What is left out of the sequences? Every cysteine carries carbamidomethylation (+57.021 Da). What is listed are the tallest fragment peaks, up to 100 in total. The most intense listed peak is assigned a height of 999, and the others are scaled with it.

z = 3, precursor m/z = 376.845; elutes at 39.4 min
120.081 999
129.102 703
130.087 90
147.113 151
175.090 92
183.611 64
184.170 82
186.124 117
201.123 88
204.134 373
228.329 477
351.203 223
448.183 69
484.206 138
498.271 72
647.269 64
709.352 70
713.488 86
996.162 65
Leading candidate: EKEDEFFGK - 99%
Mods: none; Theoretical neutral mass: 1127.5135 Da; Matched intensity: 71%; Cleavages seen: 4 of 8; Protein: Thiol:disulfide interchange protein DsbD (dsbD, A0AAX2J2L0); Residues: 82-90; Neutral mass: 1127.513 Da
Peaks accounted for: y1 at 147.113, y2 at 204.134, y3 at 351.203, y4 at 498.271, y1-H2O at 129.102, y1-NH3 at 130.087, y2-H2O at 186.124, b4-H2O at 484.206, imm. F at 120.081

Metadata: The biological source of the sample is Kingella kingae PYKK081. The sample: strain: KK03; genotype: wild type; material: purified type IV pili; medium: chocolate agar. Digestion of the proteins employed trypsin. Spectrometer: Orbitrap Exploris 480.